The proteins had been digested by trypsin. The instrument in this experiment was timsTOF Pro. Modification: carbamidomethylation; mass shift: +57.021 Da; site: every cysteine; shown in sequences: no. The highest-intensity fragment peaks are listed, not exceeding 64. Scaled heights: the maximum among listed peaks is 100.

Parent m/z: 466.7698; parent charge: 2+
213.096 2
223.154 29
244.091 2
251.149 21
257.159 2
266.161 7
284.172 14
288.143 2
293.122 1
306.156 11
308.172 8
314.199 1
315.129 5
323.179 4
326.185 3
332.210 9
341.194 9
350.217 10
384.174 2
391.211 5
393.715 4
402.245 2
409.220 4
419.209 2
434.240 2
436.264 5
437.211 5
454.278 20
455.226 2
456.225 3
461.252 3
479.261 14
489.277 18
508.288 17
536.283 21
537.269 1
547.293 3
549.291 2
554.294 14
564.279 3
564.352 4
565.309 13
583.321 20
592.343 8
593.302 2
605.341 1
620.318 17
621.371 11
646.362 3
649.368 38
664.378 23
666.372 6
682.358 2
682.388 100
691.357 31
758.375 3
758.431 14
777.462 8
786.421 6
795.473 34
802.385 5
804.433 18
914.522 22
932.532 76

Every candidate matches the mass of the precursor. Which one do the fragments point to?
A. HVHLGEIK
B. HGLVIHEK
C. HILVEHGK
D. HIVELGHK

D: HIVELGHK.

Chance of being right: 0.99
Identified fragments:
284.172 y2
341.194 y3
454.278 y4
583.321 y5
682.388 y6
795.473 y7
251.149 b2
350.217 b3
479.261 b4
592.343 b5
649.368 b6
786.421 b7
393.715 b7(2+)
266.161 y2-H2O
436.264 y4-H2O
565.309 y5-H2O
664.378 y6-H2O
777.462 y7-H2O
332.210 b3-H2O
461.252 b4-H2O
223.154 a2
564.352 a5
621.371 a6
758.431 a7
932.532 p
308.172 LGH internal
437.211 ELGH internal
Likely interfering peptide: DQAMSQVR (2+, m/z 467.72): b2 244.091, b3 315.129, y3 402.245, y4 489.277, y5 620.318, y6 691.357